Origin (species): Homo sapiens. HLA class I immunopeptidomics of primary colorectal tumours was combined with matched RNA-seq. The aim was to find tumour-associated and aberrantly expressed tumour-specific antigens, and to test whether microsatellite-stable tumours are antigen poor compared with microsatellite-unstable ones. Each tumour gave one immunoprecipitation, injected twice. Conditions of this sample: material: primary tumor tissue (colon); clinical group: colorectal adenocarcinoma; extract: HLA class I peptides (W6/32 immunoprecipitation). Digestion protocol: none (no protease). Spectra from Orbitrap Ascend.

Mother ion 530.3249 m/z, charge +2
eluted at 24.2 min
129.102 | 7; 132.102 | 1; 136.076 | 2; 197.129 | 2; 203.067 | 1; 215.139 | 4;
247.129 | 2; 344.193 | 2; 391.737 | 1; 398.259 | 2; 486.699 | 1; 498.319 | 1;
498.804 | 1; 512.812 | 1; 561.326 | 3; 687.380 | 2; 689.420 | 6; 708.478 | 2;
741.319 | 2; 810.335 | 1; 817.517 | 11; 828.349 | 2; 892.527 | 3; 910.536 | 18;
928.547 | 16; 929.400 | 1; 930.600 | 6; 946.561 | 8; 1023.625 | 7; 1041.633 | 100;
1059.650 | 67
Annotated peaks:
132.102  y1
215.139  a2
247.129  y2
398.259  b7-H2O++
561.326  y5
689.420  y6
708.478  b6-H2O
817.517  y7
910.536  b8-H2O
928.547  b8
930.600  y8
First choice: ELKKKVSDL, probability 99%
Calculated monoisotopic mass: 1058.6336 Da
Share of listed intensity explained: 25%
Bonds covered: 6 of 8
Order taken from the database: K5-S7